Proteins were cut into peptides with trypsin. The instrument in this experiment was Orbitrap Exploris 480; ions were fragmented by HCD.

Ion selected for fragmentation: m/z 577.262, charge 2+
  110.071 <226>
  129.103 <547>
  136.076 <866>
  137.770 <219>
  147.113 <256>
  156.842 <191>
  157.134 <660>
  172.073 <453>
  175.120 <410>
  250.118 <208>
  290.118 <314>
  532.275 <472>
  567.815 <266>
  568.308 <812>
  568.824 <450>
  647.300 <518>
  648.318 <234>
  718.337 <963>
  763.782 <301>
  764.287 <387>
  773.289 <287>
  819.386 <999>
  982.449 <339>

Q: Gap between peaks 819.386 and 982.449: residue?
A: The distance between the peaks is 163.063, which fits the residue mass of tyrosine (Y), 163.063.

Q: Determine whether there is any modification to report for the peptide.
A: None.

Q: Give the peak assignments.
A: 175.120 y1+ +R | 532.275 y4+ +EVE | 647.300 y5+ +D | 718.337 y6+ +A | 819.386 y7+ +T | 982.449 y8+ +Y | 172.073 b2+ +GN | 136.076 imm. Y

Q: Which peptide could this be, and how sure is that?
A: {"GNYTADEVER": 0.99}

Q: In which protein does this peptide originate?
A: Tetraprenyl-beta-curcumene synthase (SAMN02745219_01637, A0A1M6G5P4, Desulfofundulus thermosubterraneus), residues 236 to 245.

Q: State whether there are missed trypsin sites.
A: No.

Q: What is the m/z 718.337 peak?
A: That peak, m/z 718.337, is y6+: the last 6 residues (ADEVER), charge 1+.